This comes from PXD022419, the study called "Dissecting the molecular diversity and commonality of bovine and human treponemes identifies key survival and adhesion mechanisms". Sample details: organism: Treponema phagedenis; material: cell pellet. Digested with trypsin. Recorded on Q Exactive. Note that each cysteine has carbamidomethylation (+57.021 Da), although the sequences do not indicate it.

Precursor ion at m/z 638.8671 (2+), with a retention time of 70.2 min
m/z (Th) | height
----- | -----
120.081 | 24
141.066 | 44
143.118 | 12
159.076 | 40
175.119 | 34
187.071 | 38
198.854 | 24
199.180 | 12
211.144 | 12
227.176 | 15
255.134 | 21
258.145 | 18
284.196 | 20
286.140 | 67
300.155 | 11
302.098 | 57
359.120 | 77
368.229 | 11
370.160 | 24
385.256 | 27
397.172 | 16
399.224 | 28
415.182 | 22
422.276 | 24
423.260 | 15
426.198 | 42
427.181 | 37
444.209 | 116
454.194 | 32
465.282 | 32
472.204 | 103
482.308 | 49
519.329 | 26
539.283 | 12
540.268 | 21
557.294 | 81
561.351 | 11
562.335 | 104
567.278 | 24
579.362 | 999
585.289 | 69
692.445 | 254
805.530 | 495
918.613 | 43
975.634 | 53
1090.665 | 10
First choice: ENVELLKYIR, probability 0.55 or ENVELKLYIR, probability 0.20
The order of two neighbouring residues is in doubt.
Neutral mass: 1275.720 Da
Peak assignments, taking the likeliest candidate:
175.119  y1
199.180  int(LL-CO)
227.176  int(LL)
444.209  a4
454.194  b4-H2O
472.204  b4
557.294  a5
561.351  y4-H2O
562.335  y4-NH3
567.278  b5-H2O
579.362  y4
585.289  b5
692.445  y5
805.530  y6